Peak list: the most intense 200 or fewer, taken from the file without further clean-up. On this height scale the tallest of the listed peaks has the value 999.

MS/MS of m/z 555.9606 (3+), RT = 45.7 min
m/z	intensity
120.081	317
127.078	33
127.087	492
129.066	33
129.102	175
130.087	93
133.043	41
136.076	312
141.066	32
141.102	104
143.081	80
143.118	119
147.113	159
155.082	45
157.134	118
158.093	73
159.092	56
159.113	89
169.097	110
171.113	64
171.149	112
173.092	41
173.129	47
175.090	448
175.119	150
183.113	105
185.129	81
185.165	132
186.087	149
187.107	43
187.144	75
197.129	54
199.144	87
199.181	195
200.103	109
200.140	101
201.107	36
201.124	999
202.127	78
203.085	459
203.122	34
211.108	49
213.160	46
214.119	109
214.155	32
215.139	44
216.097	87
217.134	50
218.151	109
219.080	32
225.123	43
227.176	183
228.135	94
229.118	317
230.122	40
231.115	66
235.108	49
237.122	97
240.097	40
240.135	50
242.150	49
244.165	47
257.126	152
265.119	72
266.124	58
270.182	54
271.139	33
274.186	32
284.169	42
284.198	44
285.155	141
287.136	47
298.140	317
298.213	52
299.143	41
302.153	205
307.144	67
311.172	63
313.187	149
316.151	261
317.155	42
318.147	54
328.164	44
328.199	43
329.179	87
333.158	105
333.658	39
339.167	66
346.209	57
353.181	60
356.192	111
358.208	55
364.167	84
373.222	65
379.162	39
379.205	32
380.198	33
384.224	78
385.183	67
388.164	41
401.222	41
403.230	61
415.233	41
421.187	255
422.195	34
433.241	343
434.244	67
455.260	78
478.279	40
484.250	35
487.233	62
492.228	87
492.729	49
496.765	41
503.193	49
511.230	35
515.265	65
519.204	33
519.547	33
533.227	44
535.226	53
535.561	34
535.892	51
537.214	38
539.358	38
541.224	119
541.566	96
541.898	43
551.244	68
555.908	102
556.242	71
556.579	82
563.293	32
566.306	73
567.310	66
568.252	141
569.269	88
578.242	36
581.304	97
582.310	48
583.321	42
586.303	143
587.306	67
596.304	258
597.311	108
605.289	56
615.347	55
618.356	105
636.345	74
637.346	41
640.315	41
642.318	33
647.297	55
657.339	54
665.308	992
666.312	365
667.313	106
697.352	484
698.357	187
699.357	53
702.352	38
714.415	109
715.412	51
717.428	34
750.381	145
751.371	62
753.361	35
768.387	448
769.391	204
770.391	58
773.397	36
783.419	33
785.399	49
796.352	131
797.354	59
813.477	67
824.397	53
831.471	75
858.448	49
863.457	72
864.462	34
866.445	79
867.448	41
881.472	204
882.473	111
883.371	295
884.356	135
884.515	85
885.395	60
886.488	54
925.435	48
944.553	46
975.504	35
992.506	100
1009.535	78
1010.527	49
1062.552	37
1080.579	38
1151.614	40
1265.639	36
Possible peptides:
  AMVVNAAQLATYSQAK - 99%
Theoretical neutral mass: 1664.8556 Da
Intensity explained: 38%
Bonds covered: 14 of 15
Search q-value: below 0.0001
Neutral mass: 1664.860 Da
Order taken from the database: A1-M2
Peaks accounted for:
y(1)+	147.11
y(2)+	218.15
y(3)+	346.21
y(4)+	433.24
y(5)+	596.30
y(6)+	697.35
y(7)+	768.39
y(8)+	881.47
y(9)+	1009.54
y(10)+	1080.58
y(11)+	1151.61
y(12)+	1265.64
b(2)+	203.09
b(3)+	302.15
b(4)+	401.22
b(5)+	515.27
b(6)+	586.30
b(7)+	657.34
b(8)+	785.40
y(1)-H2O+	129.10
y(1)-NH3+	130.09
y(2)-H2O+	200.14
y(2)-NH3+	201.12
y(3)-H2O+	328.20
y(3)-NH3+	329.18
y(4)-H2O+	415.23
y(7)-H2O+	750.38
y(8)-H2O+	863.46
y(9)-NH3+	992.51
y(10)-H2O+	1062.55
b(7)-NH3+	640.32
a(2)+	175.09
int. NAA	257.13
int. AAQ	271.14
int. VNA	285.16
int. SQA	287.14
int. VVN	313.19
int. VNAA	356.19
int. YSQ	379.16
int. VVNA	384.22
int. NAAQ	385.18
Imm-Y	136.08
y(2)-NH3+ iso1	202.13
y(4)+ iso1	434.24
b(6)+ iso1	587.31
y(5)+ iso1	597.31
y(6)+ iso1	698.36
y(6)+ iso2	699.36
y(7)+ iso1	769.39
y(7)+ iso2	770.39
y(8)-H2O+ iso1	864.46
y(8)+ iso1	882.47

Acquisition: Cleaved with trypsin. How were the ions fragmented? By HCD.